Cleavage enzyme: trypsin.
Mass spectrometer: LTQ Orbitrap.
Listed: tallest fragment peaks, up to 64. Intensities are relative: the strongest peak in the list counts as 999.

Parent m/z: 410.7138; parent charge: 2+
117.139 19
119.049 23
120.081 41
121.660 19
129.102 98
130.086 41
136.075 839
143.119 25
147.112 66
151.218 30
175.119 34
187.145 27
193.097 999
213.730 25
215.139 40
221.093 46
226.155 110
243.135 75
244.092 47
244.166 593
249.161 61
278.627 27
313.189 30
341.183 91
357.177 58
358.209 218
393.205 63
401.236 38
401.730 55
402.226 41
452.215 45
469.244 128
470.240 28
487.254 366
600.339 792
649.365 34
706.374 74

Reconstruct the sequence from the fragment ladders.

A neutral mass of 819.413 Da follows from the precursor at m/z 410.7138 with charge 2+.

Series: y; read from: C-terminus; start: water plus a proton (19.018):
y1 147.112: +128.094 = K
y2 244.166: +97.054 = P
y3 358.209: +114.043 = N
y4 487.254: +129.045 = E
y5 600.339: +113.085 = L/I
Subtract the last y ion from the whole peptide (MH+): 220.08 = tentatively G + Y, order unknown

The steps fix [220.08 Da]LENPK, where a mass stands for residues that they leave open. L is written for L/I.

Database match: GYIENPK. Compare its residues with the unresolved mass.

220.08 = GY (calculated 220.085)
Peptide mass: 819.413 Da (calculated).

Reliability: confident
Assignments: y1-H2O+ = 129.102, y1-NH3+ = 130.086, Imm-Y = 136.075, y1+ = 147.112, a2+ = 193.097, IE-CO internal = 215.139, b2+ = 221.093, y2-H2O+ = 226.155, IE internal = 243.135, EN internal = 244.092, y2+ = 244.166, y3-NH3+ = 341.183, IEN internal = 357.177, y3+ = 358.209, y4-H2O+ = 469.244, y4+ = 487.254, y5+ = 600.339